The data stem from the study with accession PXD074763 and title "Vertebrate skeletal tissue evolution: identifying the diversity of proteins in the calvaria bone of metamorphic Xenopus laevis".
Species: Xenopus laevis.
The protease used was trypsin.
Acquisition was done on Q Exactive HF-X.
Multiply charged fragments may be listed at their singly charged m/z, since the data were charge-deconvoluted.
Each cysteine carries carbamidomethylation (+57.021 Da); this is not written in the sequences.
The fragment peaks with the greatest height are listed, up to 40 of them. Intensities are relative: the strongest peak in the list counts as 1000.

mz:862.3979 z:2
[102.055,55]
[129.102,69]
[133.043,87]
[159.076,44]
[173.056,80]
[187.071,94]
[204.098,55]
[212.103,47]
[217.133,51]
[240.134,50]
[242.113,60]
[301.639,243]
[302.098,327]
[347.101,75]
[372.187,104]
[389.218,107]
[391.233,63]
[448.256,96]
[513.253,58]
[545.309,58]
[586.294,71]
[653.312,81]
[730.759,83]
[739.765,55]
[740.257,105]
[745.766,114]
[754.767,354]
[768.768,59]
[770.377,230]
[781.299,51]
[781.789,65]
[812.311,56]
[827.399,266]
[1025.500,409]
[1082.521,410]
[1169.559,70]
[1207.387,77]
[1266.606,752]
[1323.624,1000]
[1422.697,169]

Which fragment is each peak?
* 586.294 = y6
* 770.377 = y8
* 827.399 = y9
* 1025.500 = y11
* 513.253 = y11^2+
* 1082.521 = y12
* 1169.559 = y13
* 1266.606 = y14
* 1323.624 = y15
* 1422.697 = y16
* 173.056 = b2
* 302.098 = b3
* 653.312 = y15-H2O^2+
* 159.076 = int TG
* 187.071 = int GE
* 242.113 = int GPS
* 102.055 = imm E

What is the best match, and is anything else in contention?
DGEVGPSGPTGPSGPAGER (confidence 0.99)

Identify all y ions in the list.
y6, y8, y9, y11, y12, y13, y14, y15 and y16.

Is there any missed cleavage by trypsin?
None were missed.

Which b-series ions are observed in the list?
b2 and b3.

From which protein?
Collagen alpha-2(V) chain (XELAEV_18047404mg, A0A974H1V9), residues 757 to 775; it is shared, with other genes numbering 3.